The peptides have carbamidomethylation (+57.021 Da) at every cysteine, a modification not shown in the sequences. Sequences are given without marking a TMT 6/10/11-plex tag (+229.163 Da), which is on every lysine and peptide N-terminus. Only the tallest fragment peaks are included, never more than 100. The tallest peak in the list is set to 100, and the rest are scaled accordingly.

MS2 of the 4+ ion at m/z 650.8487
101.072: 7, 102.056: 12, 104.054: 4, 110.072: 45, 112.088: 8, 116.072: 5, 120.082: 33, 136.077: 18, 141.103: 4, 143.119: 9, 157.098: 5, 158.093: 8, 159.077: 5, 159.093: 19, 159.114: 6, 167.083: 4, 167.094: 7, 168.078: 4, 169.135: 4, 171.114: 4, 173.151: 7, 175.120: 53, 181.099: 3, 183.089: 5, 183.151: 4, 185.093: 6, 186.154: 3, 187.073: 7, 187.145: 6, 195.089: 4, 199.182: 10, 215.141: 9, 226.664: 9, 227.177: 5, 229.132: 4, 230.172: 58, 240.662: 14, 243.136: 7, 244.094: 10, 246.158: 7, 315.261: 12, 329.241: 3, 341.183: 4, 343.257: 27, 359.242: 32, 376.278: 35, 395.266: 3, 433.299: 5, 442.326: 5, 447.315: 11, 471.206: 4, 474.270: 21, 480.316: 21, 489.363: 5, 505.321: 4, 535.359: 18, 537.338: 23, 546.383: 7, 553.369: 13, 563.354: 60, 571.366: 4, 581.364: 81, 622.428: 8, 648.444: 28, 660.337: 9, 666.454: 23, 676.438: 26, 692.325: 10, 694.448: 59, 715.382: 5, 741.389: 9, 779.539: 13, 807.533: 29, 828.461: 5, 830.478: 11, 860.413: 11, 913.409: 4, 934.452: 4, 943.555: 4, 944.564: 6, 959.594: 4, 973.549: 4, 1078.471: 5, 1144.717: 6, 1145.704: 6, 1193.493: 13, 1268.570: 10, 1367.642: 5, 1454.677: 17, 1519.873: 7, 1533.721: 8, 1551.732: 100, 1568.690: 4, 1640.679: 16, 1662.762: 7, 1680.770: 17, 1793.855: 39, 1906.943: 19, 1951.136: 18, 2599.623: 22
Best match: IHTLIIEPSVGLTDAEADDIAR, carrying a sodium ion in place of a proton (+21.982 Da) at an undetermined site
ID confidence: high
Alternatives: none found
Precursor neutral mass: 2599.366 Da
Annotated peaks: immonium E at 102.056, immonium H at 110.072, immonium R-NH3 at 112.088, int. GL-CO at 143.119, int. VG at 157.098, y1-NH3 at 158.093, int. AD-CO at 159.077, int. PS-H2O at 167.083, int. GL at 171.114, y1 at 175.120, int. PS at 185.093, int. AD at 187.073, int. TL-CO at 187.145, int. LI-CO at 199.182, int. TL at 215.141, int. LI at 227.177, y2-NH3 at 229.132, cleaved tag at 230.172, b2++ at 240.662, int. IE at 243.136, y2 at 246.158, a1 at 315.261, int. PSVG at 341.183, b1 at 343.257, y3 at 359.242, b5-H2O++ at 395.266, y4 at 474.270, b2 at 480.316, a3 at 553.369, b3-H2O at 563.354, b3 at 581.364, y6 at 660.337, a4 at 666.454, b4-H2O at 676.438, b4 at 694.448, a5 at 779.539, b5 at 807.533, y8 at 860.413, y12 at 1268.570, y13 at 1367.642, y14 at 1454.677, y15-H2O at 1533.721, y15 at 1551.732, y16-H2O at 1662.762, y16 at 1680.770, y17 at 1793.855, y18 at 1906.943

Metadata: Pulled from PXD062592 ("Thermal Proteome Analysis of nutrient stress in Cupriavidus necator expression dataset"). Organism: Cupriavidus necator H16. Conditions of this sample: strain: H16; material: cells. The enzyme used for digestion was trypsin. The experiment used Q Exactive as its mass spectrometer. The software merged each recognised isotope cluster into one peak at charge 1.